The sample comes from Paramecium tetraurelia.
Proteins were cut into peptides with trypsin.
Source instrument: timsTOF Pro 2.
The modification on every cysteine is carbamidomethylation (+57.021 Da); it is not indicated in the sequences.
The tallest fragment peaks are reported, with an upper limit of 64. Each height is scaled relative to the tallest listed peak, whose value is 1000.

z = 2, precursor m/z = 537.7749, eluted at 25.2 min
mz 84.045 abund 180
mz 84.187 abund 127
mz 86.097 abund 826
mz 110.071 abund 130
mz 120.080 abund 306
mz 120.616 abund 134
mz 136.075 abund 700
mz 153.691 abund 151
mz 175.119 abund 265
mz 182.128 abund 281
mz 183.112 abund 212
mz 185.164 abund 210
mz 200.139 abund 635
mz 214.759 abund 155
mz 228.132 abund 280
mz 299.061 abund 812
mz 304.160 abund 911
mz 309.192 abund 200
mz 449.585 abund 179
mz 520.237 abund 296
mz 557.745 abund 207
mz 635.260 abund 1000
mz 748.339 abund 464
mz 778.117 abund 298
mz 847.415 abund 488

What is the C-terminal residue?
Arginine, R.

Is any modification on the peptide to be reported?
No reportable modification.

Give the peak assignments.
- 175.119: y1 +R
- 304.160: y2 +E
- 520.237: y4 +TD
- 635.260: y5 +D
- 748.339: y6 +I
- 847.415: y7 +V
- 228.132: b2 +QV
- 309.192: b3-H2O
- 200.139: a2
- 84.045: imm E-H2O
- 86.097: imm L/I

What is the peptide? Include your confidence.
1. QVVIDTDER - confident

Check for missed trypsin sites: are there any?
No missed sites.

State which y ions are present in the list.
y1, y2, y4, y5, y6 and y7.